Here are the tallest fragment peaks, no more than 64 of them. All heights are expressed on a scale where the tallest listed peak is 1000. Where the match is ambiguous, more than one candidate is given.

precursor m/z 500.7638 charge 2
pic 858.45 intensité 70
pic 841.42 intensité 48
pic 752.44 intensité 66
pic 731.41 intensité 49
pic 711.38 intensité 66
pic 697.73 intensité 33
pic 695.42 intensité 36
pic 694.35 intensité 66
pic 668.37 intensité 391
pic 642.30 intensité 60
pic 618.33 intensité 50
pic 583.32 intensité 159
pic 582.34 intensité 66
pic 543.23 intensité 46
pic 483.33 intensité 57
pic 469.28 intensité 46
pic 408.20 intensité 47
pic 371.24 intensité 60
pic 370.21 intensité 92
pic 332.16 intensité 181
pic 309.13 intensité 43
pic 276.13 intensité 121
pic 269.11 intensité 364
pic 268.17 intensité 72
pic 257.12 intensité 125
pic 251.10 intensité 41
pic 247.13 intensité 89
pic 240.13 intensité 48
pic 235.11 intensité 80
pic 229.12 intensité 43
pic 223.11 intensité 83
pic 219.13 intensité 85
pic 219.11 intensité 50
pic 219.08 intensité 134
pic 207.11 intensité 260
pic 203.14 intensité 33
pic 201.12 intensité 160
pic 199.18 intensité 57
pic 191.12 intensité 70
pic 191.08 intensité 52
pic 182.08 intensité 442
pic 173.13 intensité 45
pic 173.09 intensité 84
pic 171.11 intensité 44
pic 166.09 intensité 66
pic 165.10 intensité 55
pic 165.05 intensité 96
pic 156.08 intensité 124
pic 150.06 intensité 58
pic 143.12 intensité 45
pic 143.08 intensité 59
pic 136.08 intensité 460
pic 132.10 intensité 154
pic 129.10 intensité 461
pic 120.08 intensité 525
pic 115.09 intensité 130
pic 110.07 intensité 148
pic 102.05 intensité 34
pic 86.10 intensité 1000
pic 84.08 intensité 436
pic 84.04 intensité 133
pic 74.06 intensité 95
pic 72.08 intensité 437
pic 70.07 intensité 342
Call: AAFQNVLTH, 99%
Elemental formula: C45H69N13O13
Monoisotopic mass: 999.5138 Da
Precursor mass error: -0.7 ppm
Bond coverage: 7 of 8
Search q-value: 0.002
Protein's organism: Homo sapiens
Residues the ladder does not order: none
Peaks accounted for:
pic 858.45 intensité 70 y7
pic 841.42 intensité 48 y7-NH3
pic 752.44 intensité 66 ?
pic 731.41 intensité 49 ?
pic 711.38 intensité 66 y6
pic 697.73 intensité 33 ?
pic 695.42 intensité 36 ?
pic 694.35 intensité 66 y6-NH3
pic 668.37 intensité 391 ?
pic 642.30 intensité 60 ?
pic 618.33 intensité 50 ?
pic 583.32 intensité 159 y5
pic 582.34 intensité 66 ?
pic 543.23 intensité 46 ?
pic 483.33 intensité 57 ?
pic 469.28 intensité 46 y4
pic 408.20 intensité 47 ?
pic 371.24 intensité 60 ?
pic 370.21 intensité 92 y3
pic 332.16 intensité 181 ?
pic 309.13 intensité 43 ?
pic 276.13 intensité 121 ?
pic 269.11 intensité 364 ?
pic 268.17 intensité 72 ?
pic 257.12 intensité 125 y2
pic 251.10 intensité 41 ?
pic 247.13 intensité 89 ?
pic 240.13 intensité 48 ?
pic 235.11 intensité 80 ?
pic 229.12 intensité 43 ?
pic 223.11 intensité 83 ?
pic 219.13 intensité 85 ?
pic 219.11 intensité 50 ?
pic 219.08 intensité 134 ?
pic 207.11 intensité 260 ?
pic 203.14 intensité 33 ?
pic 201.12 intensité 160 ?
pic 199.18 intensité 57 ?
pic 191.12 intensité 70 ?
pic 191.08 intensité 52 ?
pic 182.08 intensité 442 ?
pic 173.13 intensité 45 ?
pic 173.09 intensité 84 ?
pic 171.11 intensité 44 ?
pic 166.09 intensité 66 ?
pic 165.10 intensité 55 ?
pic 165.05 intensité 96 ?
pic 156.08 intensité 124 y1
pic 150.06 intensité 58 ?
pic 143.12 intensité 45 ?
pic 143.08 intensité 59 b2
pic 136.08 intensité 460 ?
pic 132.10 intensité 154 ?
pic 129.10 intensité 461 ?
pic 120.08 intensité 525 imm. F
pic 115.09 intensité 130 a2
pic 110.07 intensité 148 imm. H
pic 102.05 intensité 34 ?
pic 86.10 intensité 1000 imm. L/I
pic 84.08 intensité 436 ?
pic 84.04 intensité 133 imm. Q-NH3
pic 74.06 intensité 95 imm. T
pic 72.08 intensité 437 imm. V
pic 70.07 intensité 342 ?

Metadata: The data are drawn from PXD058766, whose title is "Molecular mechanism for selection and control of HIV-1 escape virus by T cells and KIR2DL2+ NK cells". Species in the dataset: Homo sapiens and Human immunodeficiency virus 1. Experimental condition: strain: CD4.221-C*12:02; material: B lymphoblastoid cells; treatment: HIV-1 NL4-3 PolV472A infection; genotype: virus Pol V472A mutant; time: 3 days post infection; extract: HLA class I peptides (W6/32 immunoprecipitation); fraction: even fraction pool. No digest: the peptides were measured without adding a protease. Run on Q Exactive HF.